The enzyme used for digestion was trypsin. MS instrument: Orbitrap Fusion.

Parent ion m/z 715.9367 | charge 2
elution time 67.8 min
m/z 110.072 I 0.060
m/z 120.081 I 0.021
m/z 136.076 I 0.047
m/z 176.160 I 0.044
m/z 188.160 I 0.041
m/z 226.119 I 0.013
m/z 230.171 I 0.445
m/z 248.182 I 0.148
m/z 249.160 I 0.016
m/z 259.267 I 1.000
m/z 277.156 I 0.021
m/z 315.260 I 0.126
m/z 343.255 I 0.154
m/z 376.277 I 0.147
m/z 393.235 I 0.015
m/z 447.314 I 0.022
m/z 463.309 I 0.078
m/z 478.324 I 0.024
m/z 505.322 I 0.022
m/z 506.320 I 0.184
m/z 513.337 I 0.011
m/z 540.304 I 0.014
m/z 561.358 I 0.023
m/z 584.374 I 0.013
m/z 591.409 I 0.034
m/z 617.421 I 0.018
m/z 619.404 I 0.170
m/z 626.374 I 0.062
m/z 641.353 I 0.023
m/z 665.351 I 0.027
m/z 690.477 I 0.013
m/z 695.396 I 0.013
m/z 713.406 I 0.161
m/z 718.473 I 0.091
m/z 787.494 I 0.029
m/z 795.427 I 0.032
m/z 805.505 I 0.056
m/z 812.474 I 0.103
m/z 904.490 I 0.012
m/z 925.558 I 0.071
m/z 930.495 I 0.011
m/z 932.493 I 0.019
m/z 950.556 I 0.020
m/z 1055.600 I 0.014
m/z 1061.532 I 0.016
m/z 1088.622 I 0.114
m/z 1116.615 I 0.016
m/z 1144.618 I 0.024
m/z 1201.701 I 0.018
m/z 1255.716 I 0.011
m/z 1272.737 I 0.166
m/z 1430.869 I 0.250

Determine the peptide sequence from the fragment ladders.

Precursor m/z = 715.9367, charge = 2+, neutral mass = 1429.859 Da.

y ladder, starting at 19.018 for water plus a proton, read from the C-terminus:
y1 376.277: +357.259 = K(+229.16)
y2 463.309: +87.032 = S
y3 626.374: +163.065 = Y
y4 713.406: +87.032 = S
y5 812.474: +99.068 = V
y6 925.558: +113.084 = L/I
y7 1088.622: +163.064 = Y
Subtract the last y ion from the whole peptide (MH+): 342.24 = L/I with the terminal +229.16

Beginning at a proton (1.007), read the b ions from the N-terminus:
b1 343.255: +342.248 = L/I with the terminal +229.16
b2 506.320: +163.065 = Y
b3 619.404: +113.084 = L/I
b4 718.473: +99.069 = V
b5 805.505: +87.032 = S
b7 1055.600: +250.095 = possibly S + Y (order not shown)
Difference between MH+ less water and the last b ion: 357.26 = K(+229.16)

The peptide matched here is [+229.1629]-IYLVSYSK[+229.1629]; its mass is calculated as 1429.859 Da. Caveat: nothing in these steps tells L from I.

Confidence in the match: very strong
Annotated peaks:
mz,ion
136.08,Y immonium
230.17,tag ion
315.26,a(1)
343.26,b(1)
376.28,y(1)
463.31,y(2)
478.32,a(2)
506.32,b(2)
591.41,a(3)
619.40,b(3)
626.37,y(3)
690.48,a(4)
695.40,y(4)-H2O
713.41,y(4)
718.47,b(4)
787.49,b(5)-H2O
805.51,b(5)
812.47,y(5)
925.56,y(6)
950.56,b(6)-H2O
1055.60,b(7)
1088.62,y(7)
1430.87,precursor